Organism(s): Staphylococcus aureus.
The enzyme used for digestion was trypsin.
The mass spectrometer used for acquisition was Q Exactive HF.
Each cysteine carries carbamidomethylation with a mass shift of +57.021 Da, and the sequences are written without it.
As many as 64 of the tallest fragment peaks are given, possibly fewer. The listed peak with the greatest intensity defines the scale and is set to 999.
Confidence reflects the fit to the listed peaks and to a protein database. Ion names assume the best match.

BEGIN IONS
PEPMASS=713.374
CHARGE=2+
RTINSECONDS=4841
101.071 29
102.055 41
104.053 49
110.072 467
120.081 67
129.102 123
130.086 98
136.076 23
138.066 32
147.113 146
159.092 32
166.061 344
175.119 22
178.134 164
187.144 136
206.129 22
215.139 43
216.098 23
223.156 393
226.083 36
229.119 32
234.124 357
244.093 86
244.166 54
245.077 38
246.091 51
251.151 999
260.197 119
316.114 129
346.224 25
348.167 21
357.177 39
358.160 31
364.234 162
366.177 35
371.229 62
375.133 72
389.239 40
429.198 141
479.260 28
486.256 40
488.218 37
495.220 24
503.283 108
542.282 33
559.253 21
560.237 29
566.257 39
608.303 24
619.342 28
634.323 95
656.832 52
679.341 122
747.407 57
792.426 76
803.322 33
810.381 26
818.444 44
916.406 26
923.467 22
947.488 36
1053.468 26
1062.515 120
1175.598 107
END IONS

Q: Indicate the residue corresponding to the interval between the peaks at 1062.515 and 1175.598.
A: The gap comes to 113.083. The residue that fits is leucine or isoleucine (L/I), residue mass 113.084.

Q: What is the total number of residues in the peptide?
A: A total of 12 residues.

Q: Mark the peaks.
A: 147.113 is y1 +K, 260.197 is y2 +L, 389.239 is y3 +E, 503.283 is y4 +N, 634.323 is y5 +M, 747.407 is y6 +L, 818.444 is y7 +A, 947.488 is y8 +E, 1062.515 is y9 +D, 1175.598 is y10 +I, 656.832 is y11²⁺ +H, 251.151 is b2 +LH, 364.234 is b3 +I, 479.260 is b4 +D, 608.303 is b5 +E, 679.341 is b6 +A, 792.426 is b7 +L, 923.467 is b8 +M, 129.102 is y1-H2O, 130.086 is y1-NH3, 371.229 is y3-H2O, 486.256 is y4-NH3, 346.224 is b3-H2O, 223.156 is a2, 216.098 is NE-CO internal, 226.083 is NE-H2O internal, 229.119 is ID internal, 244.093 is NE internal, 245.077 is DE internal, 246.091 is MN internal, 316.114 is DEA internal, 357.177 is NEL internal, 358.160 is IDE internal, 366.177 is HID internal, 375.133 is MNE internal, 429.198 is IDEA internal, 488.218 is LMNE internal, 495.220 is HIDE internal, 102.055 is imm. E, 104.053 is imm. M, 110.072 is imm. H

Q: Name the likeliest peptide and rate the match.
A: {"LHIDEALMNELK": 0.99}

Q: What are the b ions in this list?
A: b2, b3, b4, b5, b6, b7 and b8.

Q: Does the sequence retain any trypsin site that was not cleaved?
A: No.